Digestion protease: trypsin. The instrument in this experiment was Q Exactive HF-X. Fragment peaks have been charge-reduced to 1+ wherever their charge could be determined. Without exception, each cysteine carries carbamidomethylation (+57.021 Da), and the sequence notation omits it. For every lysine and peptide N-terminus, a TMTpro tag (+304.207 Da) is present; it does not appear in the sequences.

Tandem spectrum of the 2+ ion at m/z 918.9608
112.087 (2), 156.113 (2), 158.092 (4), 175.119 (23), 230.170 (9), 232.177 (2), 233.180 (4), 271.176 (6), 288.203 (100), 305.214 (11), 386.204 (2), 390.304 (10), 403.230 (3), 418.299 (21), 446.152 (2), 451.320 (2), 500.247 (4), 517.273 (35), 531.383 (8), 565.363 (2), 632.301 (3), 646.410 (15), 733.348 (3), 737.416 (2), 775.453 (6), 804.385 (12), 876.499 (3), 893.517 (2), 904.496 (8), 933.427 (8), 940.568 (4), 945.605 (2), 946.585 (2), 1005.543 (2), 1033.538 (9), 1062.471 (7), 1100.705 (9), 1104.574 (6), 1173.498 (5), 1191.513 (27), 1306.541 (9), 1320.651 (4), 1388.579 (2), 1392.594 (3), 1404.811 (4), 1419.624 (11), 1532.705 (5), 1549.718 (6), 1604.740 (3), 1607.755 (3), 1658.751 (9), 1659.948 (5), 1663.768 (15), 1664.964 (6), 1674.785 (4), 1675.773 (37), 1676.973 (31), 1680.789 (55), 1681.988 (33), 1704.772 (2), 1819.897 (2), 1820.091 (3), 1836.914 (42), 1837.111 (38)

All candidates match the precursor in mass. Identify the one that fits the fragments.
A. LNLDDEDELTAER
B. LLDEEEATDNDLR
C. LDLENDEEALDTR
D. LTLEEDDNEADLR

B fits best. Matched ions (b and y): 3 for A, 21 for B, 7 for C and 7 for D.

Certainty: 99%
Annotated peaks: 112.087 R-NH3 immonium | 158.092 y1-NH3 | 175.119 y1 | 271.176 y2-NH3 | 288.203 y2 | 305.214 whole tag | 386.204 y3-NH3 | 390.304 a1 | 403.230 y3 | 418.299 b1 | 446.152 int TDND | 500.247 y4-NH3 | 517.273 y4 | 531.383 b2 | 632.301 y5 | 646.410 b3 | 733.348 y6 | 775.453 b4 | 804.385 y7 | 876.499 a5 | 904.496 b5 | 933.427 y8 | 1005.543 a6 | 1033.538 b6 | 1062.471 y9 | 1104.574 b7 | 1173.498 y10-H2O | 1191.513 y10 | 1306.541 y11 | 1320.651 b9 | 1419.624 y12 | 1532.705 b11-NH3 | 1549.718 b11 | 1836.914 prec